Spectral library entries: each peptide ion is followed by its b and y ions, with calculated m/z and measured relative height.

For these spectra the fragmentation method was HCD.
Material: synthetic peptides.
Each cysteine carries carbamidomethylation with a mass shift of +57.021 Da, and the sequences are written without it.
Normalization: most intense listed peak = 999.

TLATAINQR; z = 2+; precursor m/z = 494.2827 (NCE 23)
215.139 490 b(2)
286.176 150 b(3)
303.178 10 y(2)
351.698 20 y(6)(2+)
387.224 100 b(4)
417.220 100 y(3)
443.759 20 y(8)(2+)
458.261 30 b(5)
530.305 190 y(4)
571.345 10 b(6)
601.342 230 y(5)
702.389 380 y(6)
773.426 999 y(7)
886.510 10 y(8)

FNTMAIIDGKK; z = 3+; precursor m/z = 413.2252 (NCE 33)
147.113 290 y(1)
166.618 30 y(3)(2+)
224.132 30 y(4)(2+)
262.119 290 b(2)
275.208 140 y(2)
280.674 60 y(5)(2+)
332.229 789 y(3)
363.166 240 b(3)
438.255 20 y(8)(2+)
447.256 999 y(4)
488.778 30 y(9)(2+)
494.207 30 b(4)
560.340 939 y(5)
565.244 100 b(5)
673.424 300 y(6)
744.461 559 y(7)
875.502 160 y(8)
976.550 30 y(9)

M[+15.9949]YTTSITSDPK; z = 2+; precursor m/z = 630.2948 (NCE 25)
147.113 50 y(1)
244.166 999 y(2)
311.106 599 b(2)
412.154 170 b(3)
446.225 50 y(4)
513.201 40 b(4)
547.272 350 y(5)
660.356 210 y(6)
747.388 230 y(7)
848.436 470 y(8)
949.484 859 y(9)
1016.424 120 b(9)
1112.547 100 y(10)

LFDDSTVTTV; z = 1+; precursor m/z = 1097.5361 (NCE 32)
219.134 120 y(2)
261.160 559 b(2)
320.182 90 y(3)
376.187 450 b(3)
491.214 999 b(4)
578.246 260 b(5)
679.293 250 b(6)
778.362 80 b(7)
879.409 80 b(8)

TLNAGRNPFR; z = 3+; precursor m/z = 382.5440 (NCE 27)
175.119 80 y(1)
215.139 50 b(2)
322.187 40 y(2)
373.706 30 y(6)(2+)
409.225 100 y(7)(2+)
419.240 30 y(3)
466.246 999 y(8)(2+)
522.789 170 y(9)(2+)
533.283 20 y(4)
689.384 20 y(5)
746.406 40 y(6)

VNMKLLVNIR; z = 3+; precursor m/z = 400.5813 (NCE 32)
175.119 311 y(1)
214.119 178 b(2)
288.203 144 y(2)
345.159 33 b(3)
402.246 655 y(3)
428.292 133 y(7)(2+)
473.254 33 b(4)
493.813 22 y(8)(2+)
501.314 633 y(4)
550.834 67 y(9)(2+)
586.338 100 b(5)
614.398 788 y(5)
699.422 55 b(6)
727.482 999 y(6)
855.577 300 y(7)
986.618 11 y(8)

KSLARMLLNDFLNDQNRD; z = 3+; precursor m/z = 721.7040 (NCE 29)
134.045 151 y(1)
216.134 61 b(2)
290.146 61 y(2)
400.744 61 b(7)(2+)
404.189 91 y(3)
437.704 61 y(7)(2+)
457.286 151 b(8)(2+)
514.308 121 b(9)(2+)
532.247 272 y(4)
556.357 30 b(5)
571.821 757 b(10)(2+)
645.355 424 b(11)(2+)
647.274 272 y(5)
701.897 272 b(12)(2+)
758.919 91 b(13)(2+)
761.317 999 y(6)
800.481 61 b(7)
816.432 121 b(14)(2+)
874.401 515 y(7)
913.565 151 b(8)
917.947 91 y(15)(2+)
974.489 212 y(16)(2+)
1018.005 696 y(17)(2+)
1021.470 272 y(8)
1027.608 61 b(9)
1136.497 61 y(9)
1142.635 182 b(10)
1250.540 61 y(10)
1289.703 61 b(11)

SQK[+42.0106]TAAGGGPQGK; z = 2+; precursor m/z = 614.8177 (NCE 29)
204.134 190 y(2)
216.098 460 b(2)
386.203 500 b(3)
429.246 70 y(4)
486.267 100 y(5)
487.251 90 b(4)
507.272 290 y(11)(2+)
543.289 100 y(6)
600.310 569 y(7)
671.347 480 y(8)
742.384 549 y(9)
843.432 999 y(10)
1013.537 639 y(11)

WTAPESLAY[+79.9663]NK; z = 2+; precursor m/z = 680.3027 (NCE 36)
147.113 110 y(1)
261.156 210 y(2)
288.134 270 b(2)
359.171 20 b(3)
501.221 599 y(8)(2+)
504.185 659 y(3)
536.739 50 y(9)(2+)
575.223 809 y(4)
688.307 300 y(5)
775.339 789 y(6)
904.381 190 y(7)
1001.434 999 y(8)
1072.471 350 y(9)
1173.519 120 y(10)

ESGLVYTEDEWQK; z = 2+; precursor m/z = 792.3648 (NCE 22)
147.113 80 y(1)
217.082 40 b(2)
274.103 160 b(3)
275.171 60 y(2)
387.187 370 b(4)
461.251 80 y(3)
486.256 420 b(5)
549.741 20 y(8)(2+)
590.293 60 y(4)
599.275 40 y(9)(2+)
649.319 100 b(6)
684.328 30 y(11)(2+)
705.320 100 y(5)
727.844 10 y(12)(2+)
750.367 30 b(7)
834.363 140 y(6)
879.409 10 b(8)
935.411 420 y(7)
994.436 10 b(9)
1098.474 999 y(8)
1123.479 20 b(10)
1197.542 380 y(9)
1309.558 10 b(11)
1310.626 20 y(10)
1367.648 40 y(11)
1437.617 20 b(12)

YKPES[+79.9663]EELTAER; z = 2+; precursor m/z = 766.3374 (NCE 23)
175.119 50 y(1)
292.166 699 b(2)
304.162 30 y(2)
375.199 40 y(3)
476.246 60 y(4)
518.261 40 b(4)
589.330 50 y(5)
620.758 819 y(10)(2+)
684.806 60 y(11)(2+)
718.373 30 y(6)
847.416 70 y(7)
943.344 30 b(7)
1014.414 50 y(8)
1240.509 999 y(10)

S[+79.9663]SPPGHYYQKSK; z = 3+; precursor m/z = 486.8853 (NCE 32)
147.113 130 y(1)
234.145 170 y(2)
362.240 50 y(3)
408.716 70 y(6)(2+)
477.246 150 y(7)(2+)
490.298 70 y(4)
505.756 70 y(8)(2+)
554.283 999 y(9)(2+)
602.809 779 y(10)(2+)
646.325 70 y(11)(2+)
653.362 130 y(5)
816.425 100 y(6)
1010.505 40 y(8)
1107.558 60 y(9)

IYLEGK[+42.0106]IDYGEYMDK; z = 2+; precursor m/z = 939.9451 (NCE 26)
262.140 90 y(2)
277.155 909 b(2)
390.239 260 b(3)
519.281 90 b(4)
556.244 90 y(4)
742.308 450 y(6)
746.408 140 b(6)
801.871 509 y(13)(2+)
859.492 100 b(7)
883.403 100 y(14)(2+)
905.371 170 y(7)
1020.398 999 y(8)
1133.482 749 y(9)
1303.588 160 y(10)
1360.609 909 y(11)
1489.651 739 y(12)
1602.736 290 y(13)

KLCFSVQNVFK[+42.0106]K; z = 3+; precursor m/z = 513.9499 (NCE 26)
147.113 90 y(1)
242.186 10 b(2)
282.181 40 y(4)(2+)
317.218 200 y(2)
318.662 120 b(5)(2+)
339.203 10 y(5)(2+)
368.197 50 b(6)(2+)
402.217 80 b(3)
403.232 120 y(6)(2+)
432.226 30 b(7)(2+)
452.766 10 y(7)(2+)
464.287 999 y(3)
489.247 140 b(8)(2+)
538.781 50 b(9)(2+)
549.285 110 b(4)
563.355 300 y(4)
636.317 579 b(5)
677.398 809 y(5)
735.386 639 b(6)
805.457 240 y(6)
863.444 190 b(7)
977.487 280 b(8)
991.557 10 y(8)